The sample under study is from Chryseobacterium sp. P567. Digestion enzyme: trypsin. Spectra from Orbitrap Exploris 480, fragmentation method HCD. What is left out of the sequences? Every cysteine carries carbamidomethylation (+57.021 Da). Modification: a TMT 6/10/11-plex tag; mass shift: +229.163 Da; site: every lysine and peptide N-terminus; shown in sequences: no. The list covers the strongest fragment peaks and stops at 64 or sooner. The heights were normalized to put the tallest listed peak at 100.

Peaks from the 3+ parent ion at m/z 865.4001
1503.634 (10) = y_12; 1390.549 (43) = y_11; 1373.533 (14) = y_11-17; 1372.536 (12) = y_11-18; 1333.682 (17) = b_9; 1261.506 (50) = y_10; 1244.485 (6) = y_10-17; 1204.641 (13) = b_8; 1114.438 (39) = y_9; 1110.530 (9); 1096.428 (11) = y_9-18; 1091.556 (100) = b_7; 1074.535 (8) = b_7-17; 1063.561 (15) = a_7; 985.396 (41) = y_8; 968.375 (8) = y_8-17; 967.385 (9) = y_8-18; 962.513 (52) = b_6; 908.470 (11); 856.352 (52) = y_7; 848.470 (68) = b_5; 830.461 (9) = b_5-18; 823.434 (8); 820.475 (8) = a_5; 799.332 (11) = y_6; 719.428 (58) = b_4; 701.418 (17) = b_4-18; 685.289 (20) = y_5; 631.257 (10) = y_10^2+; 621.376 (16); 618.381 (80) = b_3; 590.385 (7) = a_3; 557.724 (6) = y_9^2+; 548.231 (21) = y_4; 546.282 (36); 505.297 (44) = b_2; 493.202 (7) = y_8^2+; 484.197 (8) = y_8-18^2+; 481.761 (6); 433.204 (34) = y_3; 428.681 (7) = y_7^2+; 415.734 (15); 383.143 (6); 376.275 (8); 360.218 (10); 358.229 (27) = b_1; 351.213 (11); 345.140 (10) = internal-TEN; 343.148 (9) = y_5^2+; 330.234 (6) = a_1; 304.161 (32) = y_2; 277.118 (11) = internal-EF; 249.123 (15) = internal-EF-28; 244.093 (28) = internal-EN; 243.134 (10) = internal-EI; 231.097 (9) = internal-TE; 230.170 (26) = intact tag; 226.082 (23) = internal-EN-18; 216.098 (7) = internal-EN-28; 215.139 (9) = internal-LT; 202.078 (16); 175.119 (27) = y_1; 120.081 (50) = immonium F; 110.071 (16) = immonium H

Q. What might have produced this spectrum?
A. QFLTENEIEFEEGNHDEER (0.99)